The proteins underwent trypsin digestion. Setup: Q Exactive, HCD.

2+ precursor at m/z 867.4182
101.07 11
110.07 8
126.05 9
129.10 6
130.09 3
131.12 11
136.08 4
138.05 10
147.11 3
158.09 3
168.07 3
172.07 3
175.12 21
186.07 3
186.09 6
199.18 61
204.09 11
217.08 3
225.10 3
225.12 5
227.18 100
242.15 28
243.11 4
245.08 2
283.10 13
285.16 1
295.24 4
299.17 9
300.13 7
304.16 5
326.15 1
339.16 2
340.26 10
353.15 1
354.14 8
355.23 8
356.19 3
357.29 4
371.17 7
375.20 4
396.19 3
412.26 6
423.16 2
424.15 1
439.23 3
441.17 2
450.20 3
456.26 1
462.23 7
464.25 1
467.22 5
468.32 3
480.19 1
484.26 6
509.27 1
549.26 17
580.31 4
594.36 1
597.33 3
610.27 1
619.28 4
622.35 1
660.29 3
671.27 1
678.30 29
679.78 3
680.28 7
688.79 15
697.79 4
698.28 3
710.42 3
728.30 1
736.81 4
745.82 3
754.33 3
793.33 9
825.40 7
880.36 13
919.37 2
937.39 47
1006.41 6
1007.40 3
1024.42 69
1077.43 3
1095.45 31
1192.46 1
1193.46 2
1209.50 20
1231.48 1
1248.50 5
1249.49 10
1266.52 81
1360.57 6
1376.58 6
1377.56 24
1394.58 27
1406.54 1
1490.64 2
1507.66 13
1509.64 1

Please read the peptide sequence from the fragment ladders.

The precursor m/z of 867.4182 at charge 2+ translates to a neutral mass of 1732.822 Da.

Starting from water plus a proton (19.018), the y series reads from the C-terminus:
y1 175.12: +156.10 = R
y2 304.16: +129.04 = E
y3 375.20: +71.04 = A
y4 462.23: +87.03 = S
y5 549.26: +87.03 = S
y6 678.30: +129.04 = E
y7 793.33: +115.03 = D
y8 880.36: +87.03 = S
y9 937.39: +57.03 = G
y10 1024.42: +87.03 = S
y11 1095.45: +71.03 = A
y12 1209.50: +114.05 = N
y13 1266.52: +57.02 = G
y14 1394.58: +128.06 = Q
y15 1507.66: +113.08 = L/I
The last y ion falls 226.17 short of MH+, which corresponds to a gap consistent with L/I + L/I

b series, N-terminal end first, starting from the mass of a proton (1.007):
b2 227.18: +226.17 = a gap consistent with L/I + L/I
b3 340.26: +113.08 = L/I
b4 468.32: +128.06 = Q
b(n) 710.42: +242.10 = possibly N + Q (order not shown)

These singly charged ions give only part of the sequence: {226.17}LQGNASGSDESSAER. I and L are not distinguished.

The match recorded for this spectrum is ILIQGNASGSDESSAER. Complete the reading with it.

Gap 226.17 -> IL (226.168)
Whole peptide: calculated 1732.823 Da, measured 1732.822.

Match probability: 0.99
Explained peaks: Imm-Q = 101.07; y1-17 = 158.09; internal GN = 172.07; y1 = 175.12; a2 = 199.18; internal ES = 217.08; b2 = 227.18; internal IQ = 242.15; internal GNA = 243.11; internal DE = 245.08; internal IQG = 299.17; internal QGN = 300.13; y2 = 304.16; b3 = 340.26; internal LIQ = 355.23; internal QGNA = 371.17; y3 = 375.20; internal LIQG = 412.26; y4 = 462.23; b4 = 468.32; y5 = 549.26; b6-17 = 622.35; y6-18 = 660.29; y6 = 678.30; y14-18(2+) = 688.79; y14(2+) = 697.79; b7 = 710.42; y15-17(2+) = 745.82; y15(2+) = 754.33; y7 = 793.33; y8 = 880.36; y9-18 = 919.37; y9 = 937.39; y10-18 = 1006.41; y10-17 = 1007.40; y10 = 1024.42; y11 = 1095.45; y12 = 1209.50; y13-18 = 1248.50; y13-17 = 1249.49; y13 = 1266.52; y14-17 = 1377.56; y14 = 1394.58; y15-17 = 1490.64; y15 = 1507.66